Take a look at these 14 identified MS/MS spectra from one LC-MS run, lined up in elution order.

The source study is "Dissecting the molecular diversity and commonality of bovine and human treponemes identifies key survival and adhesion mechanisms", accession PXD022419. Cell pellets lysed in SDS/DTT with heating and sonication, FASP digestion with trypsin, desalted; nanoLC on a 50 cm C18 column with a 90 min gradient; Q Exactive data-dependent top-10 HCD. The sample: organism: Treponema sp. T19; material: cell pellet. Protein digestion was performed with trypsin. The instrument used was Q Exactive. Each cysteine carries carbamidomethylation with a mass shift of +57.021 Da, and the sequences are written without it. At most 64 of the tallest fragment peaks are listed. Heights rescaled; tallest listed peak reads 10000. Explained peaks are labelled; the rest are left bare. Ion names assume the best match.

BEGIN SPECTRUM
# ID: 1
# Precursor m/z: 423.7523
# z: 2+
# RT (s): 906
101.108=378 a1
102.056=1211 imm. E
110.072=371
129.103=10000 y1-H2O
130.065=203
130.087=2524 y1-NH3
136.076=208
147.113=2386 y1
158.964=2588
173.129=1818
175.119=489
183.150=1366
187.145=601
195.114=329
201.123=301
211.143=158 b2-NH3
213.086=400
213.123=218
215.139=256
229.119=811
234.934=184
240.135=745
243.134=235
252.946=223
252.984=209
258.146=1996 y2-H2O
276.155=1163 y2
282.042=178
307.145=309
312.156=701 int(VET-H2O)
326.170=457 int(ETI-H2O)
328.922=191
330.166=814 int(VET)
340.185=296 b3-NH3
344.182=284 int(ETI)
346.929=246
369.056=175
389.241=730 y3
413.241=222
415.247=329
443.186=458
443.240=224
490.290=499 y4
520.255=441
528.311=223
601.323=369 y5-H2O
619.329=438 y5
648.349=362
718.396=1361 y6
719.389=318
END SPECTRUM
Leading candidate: KVETIEK
Chance of being right: 0.99

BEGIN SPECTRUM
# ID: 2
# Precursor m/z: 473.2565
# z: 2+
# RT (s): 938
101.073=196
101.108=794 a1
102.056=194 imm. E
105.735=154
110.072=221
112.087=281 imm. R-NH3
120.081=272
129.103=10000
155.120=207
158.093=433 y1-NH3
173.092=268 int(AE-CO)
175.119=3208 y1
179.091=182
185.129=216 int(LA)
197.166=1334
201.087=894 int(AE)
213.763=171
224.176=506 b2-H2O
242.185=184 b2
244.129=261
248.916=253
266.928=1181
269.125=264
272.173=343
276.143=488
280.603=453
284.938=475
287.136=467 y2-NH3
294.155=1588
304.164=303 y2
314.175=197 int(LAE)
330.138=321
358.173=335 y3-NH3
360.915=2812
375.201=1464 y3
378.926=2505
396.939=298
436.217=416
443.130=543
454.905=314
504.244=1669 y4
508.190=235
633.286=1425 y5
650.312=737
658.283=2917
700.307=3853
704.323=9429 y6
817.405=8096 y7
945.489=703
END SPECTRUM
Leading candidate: KLAEEAER
Chance of being right: 0.99

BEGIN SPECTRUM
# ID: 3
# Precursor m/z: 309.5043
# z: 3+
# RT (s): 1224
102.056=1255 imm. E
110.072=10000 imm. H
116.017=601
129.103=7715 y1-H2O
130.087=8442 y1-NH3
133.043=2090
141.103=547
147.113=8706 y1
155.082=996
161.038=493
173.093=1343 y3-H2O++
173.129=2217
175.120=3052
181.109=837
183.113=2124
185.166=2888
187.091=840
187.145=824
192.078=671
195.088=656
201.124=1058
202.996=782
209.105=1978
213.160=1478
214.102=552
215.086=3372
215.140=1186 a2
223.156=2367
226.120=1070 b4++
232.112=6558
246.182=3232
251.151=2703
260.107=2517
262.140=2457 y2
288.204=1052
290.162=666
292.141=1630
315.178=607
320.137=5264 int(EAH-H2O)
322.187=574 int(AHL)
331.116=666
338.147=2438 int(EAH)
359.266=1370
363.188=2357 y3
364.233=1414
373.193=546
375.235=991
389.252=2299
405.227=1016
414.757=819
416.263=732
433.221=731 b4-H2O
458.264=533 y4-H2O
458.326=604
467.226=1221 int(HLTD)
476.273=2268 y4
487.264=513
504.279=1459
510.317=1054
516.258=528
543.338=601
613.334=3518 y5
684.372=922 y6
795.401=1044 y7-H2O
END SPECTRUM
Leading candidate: IEAHLTDK
Chance of being right: 0.99

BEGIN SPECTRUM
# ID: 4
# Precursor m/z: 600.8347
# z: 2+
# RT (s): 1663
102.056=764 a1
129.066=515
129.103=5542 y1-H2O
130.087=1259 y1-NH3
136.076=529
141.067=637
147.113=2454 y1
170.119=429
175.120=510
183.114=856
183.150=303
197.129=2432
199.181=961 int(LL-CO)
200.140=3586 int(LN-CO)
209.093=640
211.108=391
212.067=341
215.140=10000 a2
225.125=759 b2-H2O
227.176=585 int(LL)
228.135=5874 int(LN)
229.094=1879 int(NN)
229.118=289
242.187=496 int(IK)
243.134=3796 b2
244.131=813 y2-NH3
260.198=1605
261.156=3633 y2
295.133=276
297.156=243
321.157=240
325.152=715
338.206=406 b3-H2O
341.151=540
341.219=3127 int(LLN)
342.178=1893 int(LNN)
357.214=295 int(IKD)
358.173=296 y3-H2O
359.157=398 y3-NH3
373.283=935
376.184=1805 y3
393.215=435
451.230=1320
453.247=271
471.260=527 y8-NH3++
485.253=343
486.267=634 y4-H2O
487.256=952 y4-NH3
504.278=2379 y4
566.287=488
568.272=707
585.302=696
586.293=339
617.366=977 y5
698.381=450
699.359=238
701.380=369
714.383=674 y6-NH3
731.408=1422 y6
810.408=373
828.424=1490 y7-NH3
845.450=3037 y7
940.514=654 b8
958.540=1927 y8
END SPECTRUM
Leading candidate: ELLNNIKDNK
Chance of being right: 0.99

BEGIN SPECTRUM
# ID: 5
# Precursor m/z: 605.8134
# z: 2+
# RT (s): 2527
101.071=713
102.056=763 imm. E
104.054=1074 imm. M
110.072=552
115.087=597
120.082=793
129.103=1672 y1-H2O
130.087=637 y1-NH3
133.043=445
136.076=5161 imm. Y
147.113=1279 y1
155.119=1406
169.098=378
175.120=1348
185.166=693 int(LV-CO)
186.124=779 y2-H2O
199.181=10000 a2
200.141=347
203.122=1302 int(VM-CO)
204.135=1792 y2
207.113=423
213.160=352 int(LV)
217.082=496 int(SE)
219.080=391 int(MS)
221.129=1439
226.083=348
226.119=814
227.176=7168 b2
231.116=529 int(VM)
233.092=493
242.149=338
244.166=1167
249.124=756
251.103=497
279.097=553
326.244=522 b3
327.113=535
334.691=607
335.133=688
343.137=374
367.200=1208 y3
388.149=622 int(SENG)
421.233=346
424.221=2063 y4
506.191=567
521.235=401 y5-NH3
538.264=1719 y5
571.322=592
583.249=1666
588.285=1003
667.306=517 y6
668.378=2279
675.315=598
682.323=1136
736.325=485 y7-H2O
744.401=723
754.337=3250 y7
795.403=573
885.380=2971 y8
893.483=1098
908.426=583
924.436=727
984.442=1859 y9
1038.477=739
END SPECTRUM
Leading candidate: LLVMSENGYGK
Chance of being right: 0.99

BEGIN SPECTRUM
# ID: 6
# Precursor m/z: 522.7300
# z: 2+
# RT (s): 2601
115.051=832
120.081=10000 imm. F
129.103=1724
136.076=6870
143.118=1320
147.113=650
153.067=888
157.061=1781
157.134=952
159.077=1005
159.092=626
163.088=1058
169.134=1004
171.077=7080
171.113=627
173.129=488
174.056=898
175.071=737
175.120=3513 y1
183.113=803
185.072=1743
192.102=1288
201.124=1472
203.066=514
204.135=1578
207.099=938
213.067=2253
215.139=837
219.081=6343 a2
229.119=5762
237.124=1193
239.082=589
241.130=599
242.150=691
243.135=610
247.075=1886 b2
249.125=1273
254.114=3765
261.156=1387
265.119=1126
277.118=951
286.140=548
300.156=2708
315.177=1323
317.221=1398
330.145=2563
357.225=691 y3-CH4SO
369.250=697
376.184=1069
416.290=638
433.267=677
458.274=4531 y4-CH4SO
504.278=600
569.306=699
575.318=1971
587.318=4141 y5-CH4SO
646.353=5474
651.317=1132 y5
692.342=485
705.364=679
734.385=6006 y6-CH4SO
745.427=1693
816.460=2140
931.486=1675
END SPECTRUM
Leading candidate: DMFETVM(ox)R
Chance of being right: 0.90
Apparently also in the isolation window: IDAVAAIESR, 2+, precursor 522.79. Ions: b2 229.119, b3 300.156, y4 504.278, y5 575.318, y6 646.353, y8 816.460, y9 931.486

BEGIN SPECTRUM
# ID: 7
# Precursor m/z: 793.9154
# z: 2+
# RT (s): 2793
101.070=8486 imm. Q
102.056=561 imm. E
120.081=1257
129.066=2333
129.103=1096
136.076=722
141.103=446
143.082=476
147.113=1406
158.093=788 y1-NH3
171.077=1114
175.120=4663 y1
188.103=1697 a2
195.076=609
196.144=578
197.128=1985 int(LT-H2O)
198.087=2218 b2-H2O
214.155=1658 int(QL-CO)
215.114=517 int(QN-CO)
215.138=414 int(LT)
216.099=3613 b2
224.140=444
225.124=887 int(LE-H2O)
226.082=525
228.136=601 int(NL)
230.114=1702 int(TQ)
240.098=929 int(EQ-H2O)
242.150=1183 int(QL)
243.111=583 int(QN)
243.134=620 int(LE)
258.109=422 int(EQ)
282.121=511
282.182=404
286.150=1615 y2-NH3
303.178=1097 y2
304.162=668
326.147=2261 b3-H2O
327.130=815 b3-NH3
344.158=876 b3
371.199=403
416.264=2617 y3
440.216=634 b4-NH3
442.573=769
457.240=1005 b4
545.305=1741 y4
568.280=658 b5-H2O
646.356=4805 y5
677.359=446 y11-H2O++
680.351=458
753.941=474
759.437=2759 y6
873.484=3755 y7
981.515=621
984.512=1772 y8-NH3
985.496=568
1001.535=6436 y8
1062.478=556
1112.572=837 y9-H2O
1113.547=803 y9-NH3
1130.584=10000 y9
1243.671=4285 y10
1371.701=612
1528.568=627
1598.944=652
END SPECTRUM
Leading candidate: NTQLEQNLTELQR
Chance of being right: 0.99

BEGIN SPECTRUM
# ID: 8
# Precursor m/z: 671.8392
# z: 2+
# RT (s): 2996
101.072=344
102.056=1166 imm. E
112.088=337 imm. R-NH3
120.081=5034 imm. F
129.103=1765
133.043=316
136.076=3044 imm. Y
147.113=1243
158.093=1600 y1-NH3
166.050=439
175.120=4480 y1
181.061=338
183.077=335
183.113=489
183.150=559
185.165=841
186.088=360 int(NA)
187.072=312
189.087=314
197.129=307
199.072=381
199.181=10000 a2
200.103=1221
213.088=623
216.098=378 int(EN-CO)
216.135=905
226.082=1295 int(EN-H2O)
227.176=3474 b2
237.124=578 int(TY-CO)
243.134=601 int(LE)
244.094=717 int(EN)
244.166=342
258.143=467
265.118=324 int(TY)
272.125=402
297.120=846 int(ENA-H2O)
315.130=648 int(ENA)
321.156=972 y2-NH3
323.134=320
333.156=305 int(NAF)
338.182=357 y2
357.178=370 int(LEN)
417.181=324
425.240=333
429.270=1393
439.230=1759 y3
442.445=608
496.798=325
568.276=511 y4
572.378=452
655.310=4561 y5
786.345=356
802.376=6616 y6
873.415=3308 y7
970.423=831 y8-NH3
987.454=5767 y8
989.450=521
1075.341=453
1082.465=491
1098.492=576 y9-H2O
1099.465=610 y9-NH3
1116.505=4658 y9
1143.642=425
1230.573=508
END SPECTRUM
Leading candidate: LLENAFSETYR
Chance of being right: 0.99

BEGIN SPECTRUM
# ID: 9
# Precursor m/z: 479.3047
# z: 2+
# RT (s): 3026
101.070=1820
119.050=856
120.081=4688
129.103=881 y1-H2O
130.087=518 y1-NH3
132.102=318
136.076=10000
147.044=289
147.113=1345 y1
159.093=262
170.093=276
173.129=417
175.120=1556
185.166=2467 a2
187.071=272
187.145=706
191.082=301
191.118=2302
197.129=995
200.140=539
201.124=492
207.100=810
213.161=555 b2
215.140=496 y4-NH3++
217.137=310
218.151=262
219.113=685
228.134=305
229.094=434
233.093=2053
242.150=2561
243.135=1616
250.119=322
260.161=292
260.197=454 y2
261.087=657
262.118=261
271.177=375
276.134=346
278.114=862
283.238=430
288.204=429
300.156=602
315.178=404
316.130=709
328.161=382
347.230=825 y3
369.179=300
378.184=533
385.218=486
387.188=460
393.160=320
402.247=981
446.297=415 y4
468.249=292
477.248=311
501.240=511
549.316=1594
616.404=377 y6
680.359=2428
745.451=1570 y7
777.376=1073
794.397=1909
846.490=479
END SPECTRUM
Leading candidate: VLEGIVSLK
Chance of being right: 0.90
Apparently also in the isolation window: YNMFNLR, 2+, precursor 479.24. Ions: y1 175.120, b2 278.114, y2 288.204, y3 402.247, y4 549.316, y5 680.359, y6 794.397

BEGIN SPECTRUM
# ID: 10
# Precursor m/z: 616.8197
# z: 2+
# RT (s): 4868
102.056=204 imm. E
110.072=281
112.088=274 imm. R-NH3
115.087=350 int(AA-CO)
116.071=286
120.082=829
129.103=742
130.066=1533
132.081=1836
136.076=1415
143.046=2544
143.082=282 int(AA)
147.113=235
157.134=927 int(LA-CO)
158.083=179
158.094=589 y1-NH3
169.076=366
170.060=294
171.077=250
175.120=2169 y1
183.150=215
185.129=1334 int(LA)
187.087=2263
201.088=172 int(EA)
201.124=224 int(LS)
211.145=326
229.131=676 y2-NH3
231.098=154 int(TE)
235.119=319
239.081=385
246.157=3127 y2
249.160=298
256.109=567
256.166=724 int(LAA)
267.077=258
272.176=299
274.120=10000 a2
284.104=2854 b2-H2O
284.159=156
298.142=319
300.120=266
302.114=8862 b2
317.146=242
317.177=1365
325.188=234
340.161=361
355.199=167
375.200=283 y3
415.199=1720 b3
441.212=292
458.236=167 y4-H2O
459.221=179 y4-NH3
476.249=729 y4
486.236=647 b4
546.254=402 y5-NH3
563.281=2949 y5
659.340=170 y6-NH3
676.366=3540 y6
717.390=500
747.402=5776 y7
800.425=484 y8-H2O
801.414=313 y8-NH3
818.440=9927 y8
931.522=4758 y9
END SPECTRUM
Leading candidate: DWLAALSTEAR
Chance of being right: 0.99

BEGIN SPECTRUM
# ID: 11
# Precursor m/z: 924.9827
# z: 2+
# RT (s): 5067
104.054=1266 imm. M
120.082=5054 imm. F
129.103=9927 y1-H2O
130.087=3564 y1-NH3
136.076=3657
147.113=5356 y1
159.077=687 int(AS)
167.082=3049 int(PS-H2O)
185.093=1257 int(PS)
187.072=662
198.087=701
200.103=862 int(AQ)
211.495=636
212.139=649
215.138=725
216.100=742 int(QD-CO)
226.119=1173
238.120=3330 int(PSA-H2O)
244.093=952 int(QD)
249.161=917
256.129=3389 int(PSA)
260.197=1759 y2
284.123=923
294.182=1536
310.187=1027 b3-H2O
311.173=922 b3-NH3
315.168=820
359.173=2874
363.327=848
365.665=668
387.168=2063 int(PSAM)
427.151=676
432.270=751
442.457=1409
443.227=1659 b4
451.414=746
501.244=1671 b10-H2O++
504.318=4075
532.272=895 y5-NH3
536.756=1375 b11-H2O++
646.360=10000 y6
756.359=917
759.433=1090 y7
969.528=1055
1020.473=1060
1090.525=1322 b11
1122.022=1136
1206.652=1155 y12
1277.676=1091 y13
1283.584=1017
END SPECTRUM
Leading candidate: KAQDEAAFASALPSAMLK
Chance of being right: 0.90

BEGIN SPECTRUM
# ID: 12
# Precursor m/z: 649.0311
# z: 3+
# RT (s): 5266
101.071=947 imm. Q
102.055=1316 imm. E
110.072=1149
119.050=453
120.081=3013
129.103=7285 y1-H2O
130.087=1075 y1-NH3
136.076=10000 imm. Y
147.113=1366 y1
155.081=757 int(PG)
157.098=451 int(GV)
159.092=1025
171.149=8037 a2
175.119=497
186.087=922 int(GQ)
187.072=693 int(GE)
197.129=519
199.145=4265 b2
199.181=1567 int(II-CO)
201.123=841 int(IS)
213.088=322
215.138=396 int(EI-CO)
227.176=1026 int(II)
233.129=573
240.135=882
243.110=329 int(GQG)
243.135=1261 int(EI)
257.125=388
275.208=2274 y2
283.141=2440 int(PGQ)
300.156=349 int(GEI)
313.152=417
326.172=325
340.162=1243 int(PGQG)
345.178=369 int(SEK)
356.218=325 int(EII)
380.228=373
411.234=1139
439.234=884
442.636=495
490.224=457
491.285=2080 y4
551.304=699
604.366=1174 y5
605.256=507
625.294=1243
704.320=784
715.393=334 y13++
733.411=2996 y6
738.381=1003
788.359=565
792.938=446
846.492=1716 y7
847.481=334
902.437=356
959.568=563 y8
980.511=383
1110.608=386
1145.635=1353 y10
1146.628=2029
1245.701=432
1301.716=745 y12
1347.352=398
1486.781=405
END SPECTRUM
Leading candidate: VVYPGQGVGEIIEISEKK
Chance of being right: 0.99

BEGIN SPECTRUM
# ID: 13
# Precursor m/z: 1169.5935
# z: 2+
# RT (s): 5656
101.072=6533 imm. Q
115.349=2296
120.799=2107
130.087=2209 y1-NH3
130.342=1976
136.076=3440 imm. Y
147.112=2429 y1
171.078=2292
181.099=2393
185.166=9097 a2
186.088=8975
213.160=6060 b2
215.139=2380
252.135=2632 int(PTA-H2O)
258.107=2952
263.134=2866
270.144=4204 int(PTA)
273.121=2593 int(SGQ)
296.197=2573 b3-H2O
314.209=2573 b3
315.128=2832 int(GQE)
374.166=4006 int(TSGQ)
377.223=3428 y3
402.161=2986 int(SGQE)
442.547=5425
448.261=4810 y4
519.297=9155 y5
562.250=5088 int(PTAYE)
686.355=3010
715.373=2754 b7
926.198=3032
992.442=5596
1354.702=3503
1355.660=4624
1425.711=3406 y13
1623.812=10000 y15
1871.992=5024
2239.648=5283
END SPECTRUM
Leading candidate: VLTSGQEPTAYEGMELIAAMVK
Chance of being right: 0.90

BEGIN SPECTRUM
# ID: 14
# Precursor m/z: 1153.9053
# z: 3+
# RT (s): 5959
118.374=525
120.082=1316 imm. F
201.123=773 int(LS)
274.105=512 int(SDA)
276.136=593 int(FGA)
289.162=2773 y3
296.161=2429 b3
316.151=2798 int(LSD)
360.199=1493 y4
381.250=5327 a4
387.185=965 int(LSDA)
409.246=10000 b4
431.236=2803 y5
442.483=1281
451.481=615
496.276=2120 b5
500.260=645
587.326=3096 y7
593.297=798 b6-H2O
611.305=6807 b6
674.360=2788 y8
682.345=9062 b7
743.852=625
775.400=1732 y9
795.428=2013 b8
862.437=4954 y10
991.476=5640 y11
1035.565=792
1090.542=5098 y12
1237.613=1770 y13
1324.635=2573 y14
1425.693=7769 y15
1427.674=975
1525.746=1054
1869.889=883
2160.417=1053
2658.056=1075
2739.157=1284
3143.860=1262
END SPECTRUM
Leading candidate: (pyro)-QALLSDAIGTVFGAMMGTSTVTSFVESTSGVAAGGR
Chance of being right: 0.99